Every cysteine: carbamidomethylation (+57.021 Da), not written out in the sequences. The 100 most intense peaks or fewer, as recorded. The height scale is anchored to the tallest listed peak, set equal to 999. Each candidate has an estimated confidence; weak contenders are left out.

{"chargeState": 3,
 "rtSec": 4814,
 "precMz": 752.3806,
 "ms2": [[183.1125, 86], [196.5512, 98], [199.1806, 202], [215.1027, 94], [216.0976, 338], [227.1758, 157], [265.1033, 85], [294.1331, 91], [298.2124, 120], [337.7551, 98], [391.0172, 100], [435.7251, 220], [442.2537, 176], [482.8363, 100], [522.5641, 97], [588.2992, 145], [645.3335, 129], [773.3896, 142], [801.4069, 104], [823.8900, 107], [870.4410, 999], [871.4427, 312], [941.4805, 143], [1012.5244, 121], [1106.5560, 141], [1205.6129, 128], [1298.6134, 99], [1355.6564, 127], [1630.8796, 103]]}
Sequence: SQLTGTVNVEVDAAPQQDLNR
Est. probability: 0.90
Mods: none
Formula: C93H155N29O36
Mass error: +0.5 ppm
Backbone bonds with an ion: 9 of 20
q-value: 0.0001
Order not shown by the fragments: S1-Q2, L3-T6, V7-N8, E10-D12, Q17-R21
Explained peaks: 215.1027 internal-VD | 216.0976 b2 | 435.7251 y7++ | 588.2992 b6 | 645.3335 y5 | 773.3896 y6 | 801.4069 b8 | 870.4410 y7 | 871.4427 y7 13C | 941.4805 y8 | 1012.5244 y9 | 1355.6564 y12

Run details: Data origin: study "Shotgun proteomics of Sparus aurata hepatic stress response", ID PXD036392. The sample was prepared from Sparus aurata. Recorded for this sample: material: liver; trial: overcrowding; time: 54 days. Protease: trypsin. Data were collected on Q Exactive.